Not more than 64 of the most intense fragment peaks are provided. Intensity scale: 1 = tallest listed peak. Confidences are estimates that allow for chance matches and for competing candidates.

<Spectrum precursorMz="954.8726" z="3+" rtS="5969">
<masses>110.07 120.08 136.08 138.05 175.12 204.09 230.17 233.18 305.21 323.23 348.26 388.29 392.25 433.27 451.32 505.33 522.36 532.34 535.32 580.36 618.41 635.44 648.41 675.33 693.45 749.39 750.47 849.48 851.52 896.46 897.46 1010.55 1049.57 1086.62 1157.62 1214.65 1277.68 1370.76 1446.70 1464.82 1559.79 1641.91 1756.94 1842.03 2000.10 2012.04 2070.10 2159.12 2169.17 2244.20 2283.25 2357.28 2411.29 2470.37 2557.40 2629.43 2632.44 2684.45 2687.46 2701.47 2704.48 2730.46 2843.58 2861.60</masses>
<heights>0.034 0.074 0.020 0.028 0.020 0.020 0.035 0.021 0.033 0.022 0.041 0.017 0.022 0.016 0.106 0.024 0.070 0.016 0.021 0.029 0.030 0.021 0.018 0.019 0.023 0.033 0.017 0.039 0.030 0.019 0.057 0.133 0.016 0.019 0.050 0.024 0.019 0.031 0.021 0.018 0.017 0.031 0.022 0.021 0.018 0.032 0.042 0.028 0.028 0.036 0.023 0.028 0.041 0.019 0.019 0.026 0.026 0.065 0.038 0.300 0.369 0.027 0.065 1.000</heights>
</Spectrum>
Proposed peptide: no confident match
Measured neutral mass: 2861.596 Da

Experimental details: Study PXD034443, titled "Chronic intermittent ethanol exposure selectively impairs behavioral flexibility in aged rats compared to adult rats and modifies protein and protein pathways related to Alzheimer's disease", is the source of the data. Sample origin: Rattus norvegicus. The sample: material: hippocampus; time: aged (70 weeks old at start); tmt mix: ethanol gavage and water gavage rats; fraction: 19. Protease used: trypsin. Measured on Q Exactive HF.